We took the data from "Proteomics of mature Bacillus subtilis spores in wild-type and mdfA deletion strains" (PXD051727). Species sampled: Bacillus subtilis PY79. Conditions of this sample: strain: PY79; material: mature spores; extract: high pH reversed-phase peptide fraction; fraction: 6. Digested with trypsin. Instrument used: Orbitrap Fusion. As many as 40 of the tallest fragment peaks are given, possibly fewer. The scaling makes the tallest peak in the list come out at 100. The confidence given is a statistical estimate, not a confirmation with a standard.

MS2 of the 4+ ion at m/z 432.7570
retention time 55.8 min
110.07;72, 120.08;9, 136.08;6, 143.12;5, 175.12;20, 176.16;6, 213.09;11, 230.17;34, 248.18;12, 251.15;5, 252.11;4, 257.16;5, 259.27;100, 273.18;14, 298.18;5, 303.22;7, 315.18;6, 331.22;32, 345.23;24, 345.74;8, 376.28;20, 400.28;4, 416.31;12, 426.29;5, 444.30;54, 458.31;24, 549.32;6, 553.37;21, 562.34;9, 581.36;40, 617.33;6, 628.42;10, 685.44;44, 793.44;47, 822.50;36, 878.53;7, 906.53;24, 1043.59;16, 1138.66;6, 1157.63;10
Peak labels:
y1 +R: 175.12
y3 +AV: 345.23
y4 +L: 458.31
y6 +GL: 628.42
y7 +G: 685.44
y8 +H: 822.50
b1 +(tmt)-T: 331.22
b2 +L: 444.30
b3 +H: 581.36
b5 +PN(deam): 793.44
b6 +I: 906.53
b7 +H: 1043.59
b9 +GG: 1157.63
y2-NH3: 257.16
b2-H2O: 426.29
a1: 303.22
a2: 416.31
a3: 553.37
a6: 878.53
int. PN(deam): 213.09
int. LH: 251.15
int. HGG: 252.11
imm(H): 110.07
whole tag: 230.17
Potential peptides:
#1 (tmt)-TLHPN(deam)IHGGLLAVR (confidence 98%)
Modifications: a TMT 6/10/11-plex tag on the N-terminus and deamidation on N5
Chemical formula: C75[13C]4H131N22[15N]O20
Calculated monoisotopic mass: 1727.0045 Da
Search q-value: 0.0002
From protein: Bifunctional purine biosynthesis protein PurH (purH, P12048)
Measured neutral mass: 1726.999 Da